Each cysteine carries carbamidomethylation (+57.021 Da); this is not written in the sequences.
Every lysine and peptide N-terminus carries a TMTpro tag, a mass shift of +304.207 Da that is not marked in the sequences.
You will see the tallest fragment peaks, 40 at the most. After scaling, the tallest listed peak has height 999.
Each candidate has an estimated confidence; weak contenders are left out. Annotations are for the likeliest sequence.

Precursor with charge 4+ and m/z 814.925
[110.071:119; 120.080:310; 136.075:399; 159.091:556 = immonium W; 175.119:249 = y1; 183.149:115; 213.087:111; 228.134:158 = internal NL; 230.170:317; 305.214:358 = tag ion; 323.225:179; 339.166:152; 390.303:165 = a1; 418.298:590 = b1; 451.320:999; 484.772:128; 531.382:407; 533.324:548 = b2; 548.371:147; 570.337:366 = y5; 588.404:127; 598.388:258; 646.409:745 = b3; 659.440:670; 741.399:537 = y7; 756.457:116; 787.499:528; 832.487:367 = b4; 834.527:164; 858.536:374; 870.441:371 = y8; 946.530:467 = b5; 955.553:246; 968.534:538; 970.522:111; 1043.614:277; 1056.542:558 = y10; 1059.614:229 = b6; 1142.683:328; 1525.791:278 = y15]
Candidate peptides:
1. LDLWNLNNDTEVPTASISVEGNPALNR, 90%
PTMs: only the fixed ones; Calculated mass: 3255.6696 Da; Explained intensity: 48%; Cleavages seen: 12 of 26; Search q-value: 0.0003; From protein: Cytoplasmic dynein 1 intermediate chain 2 (Dync1i2, O88487); Position in protein: 523-549; Observed mass: 3255.671 Da

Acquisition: Organism(s): Mus musculus. Conditions of this sample: material: chondrocytes; extract: total protein (unenriched); fraction: 06. Digest: trypsin. The peptides were measured on Orbitrap Fusion Lumos.